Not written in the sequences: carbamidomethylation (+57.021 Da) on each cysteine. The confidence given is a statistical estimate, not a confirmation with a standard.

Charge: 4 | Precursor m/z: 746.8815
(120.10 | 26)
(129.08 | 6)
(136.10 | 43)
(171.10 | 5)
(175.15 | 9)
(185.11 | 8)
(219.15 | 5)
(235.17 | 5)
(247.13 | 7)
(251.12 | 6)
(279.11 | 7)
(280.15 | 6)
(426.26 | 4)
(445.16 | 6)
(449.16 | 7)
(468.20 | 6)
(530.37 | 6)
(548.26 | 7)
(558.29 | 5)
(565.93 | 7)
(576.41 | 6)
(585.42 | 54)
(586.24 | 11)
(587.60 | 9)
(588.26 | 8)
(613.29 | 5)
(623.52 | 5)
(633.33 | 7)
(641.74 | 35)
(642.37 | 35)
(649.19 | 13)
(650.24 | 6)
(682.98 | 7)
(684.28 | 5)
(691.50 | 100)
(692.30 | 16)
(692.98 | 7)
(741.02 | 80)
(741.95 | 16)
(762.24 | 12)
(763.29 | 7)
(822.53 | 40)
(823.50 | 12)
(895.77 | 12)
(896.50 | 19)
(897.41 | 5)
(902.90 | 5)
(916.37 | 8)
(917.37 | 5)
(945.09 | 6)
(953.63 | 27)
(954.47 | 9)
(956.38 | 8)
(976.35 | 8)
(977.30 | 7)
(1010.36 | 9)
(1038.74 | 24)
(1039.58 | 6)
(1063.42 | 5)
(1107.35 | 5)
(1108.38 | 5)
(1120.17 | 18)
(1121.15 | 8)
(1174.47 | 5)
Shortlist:
- YDPSIGIYGLDFYVVLGRPGYNVNHR, 99%
Calculated mass: 2983.4981 Da
Precursor mass error: -0.4 ppm
Share of listed intensity explained: 60%
Cleavages seen: 16 of 25
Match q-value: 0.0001
Source protein: Large ribosomal subunit protein uL5 (RpL11, P46222)
Annotation: y1+ 175.15, y3+ 426.26, y8+ 956.38, y10++ 585.42, y11++ 641.74, y12++ 691.50, y13++ 741.02, y14++ 822.53, y15++ 895.77, y16++ 953.63, y17++ 1010.36, y18++ 1038.74, y19++ 1120.17, b2+ 279.11, b5+ 576.41, b6+ 633.33, b4-H2O+ 445.16, b5-H2O+ 558.29, a2+ 251.12, immonium F 120.10, immonium Y 136.10

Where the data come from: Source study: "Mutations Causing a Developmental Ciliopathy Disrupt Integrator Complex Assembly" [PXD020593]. Species in the dataset: Drosophila melanogaster and Homo sapiens. Sample details: strain: S2. Digestion of the proteins employed trypsin. Measurements were performed with Orbitrap Fusion as the instrument. Expect fragment mass errors of up to 0.5 m/z.